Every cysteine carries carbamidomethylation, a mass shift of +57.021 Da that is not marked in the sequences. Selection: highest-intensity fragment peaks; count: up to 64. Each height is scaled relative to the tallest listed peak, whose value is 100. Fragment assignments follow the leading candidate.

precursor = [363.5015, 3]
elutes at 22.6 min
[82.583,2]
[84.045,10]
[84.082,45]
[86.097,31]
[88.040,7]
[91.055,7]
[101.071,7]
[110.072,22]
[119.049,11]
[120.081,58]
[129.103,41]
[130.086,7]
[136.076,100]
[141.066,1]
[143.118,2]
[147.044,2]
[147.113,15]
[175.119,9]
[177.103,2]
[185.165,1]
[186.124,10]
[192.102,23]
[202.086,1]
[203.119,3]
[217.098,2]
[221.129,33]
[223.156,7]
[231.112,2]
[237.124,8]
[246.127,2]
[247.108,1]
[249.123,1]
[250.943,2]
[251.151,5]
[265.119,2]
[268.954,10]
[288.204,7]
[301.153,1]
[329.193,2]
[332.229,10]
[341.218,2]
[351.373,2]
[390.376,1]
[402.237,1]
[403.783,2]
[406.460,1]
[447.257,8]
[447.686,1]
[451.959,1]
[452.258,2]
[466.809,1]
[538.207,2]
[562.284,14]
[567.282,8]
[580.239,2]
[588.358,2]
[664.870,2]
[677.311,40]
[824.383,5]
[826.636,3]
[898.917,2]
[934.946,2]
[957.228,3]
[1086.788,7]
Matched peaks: 84.082 -> imm. K-NH3, 88.040 -> imm. D, 120.081 -> imm. F, 129.103 -> y1-H2O, 130.086 -> y1-NH3, 136.076 -> imm. Y, 147.113 -> y1, 186.124 -> int GK, 221.129 -> int TF-CO, 231.112 -> int TF-H2O, 237.124 -> a2, 247.108 -> b2-H2O, 249.123 -> int TF, 265.119 -> b2, 301.153 -> int DGK, 332.229 -> y3, 447.257 -> y4, 562.284 -> y5, 677.311 -> y6, 824.383 -> y7
Possible sequences: {"YTFDDDGKK": 0.99}
PTMs: none; Theoretical neutral mass: 1087.4822 Da; Bonds covered: 6 of 8; Protein's organism: Schistosoma mansoni

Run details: Species of origin: Schistosoma mansoni. Sample details: material: esophageal fragment; time: adult, 45 days after mouse infection. Proteins were cut into peptides with trypsin.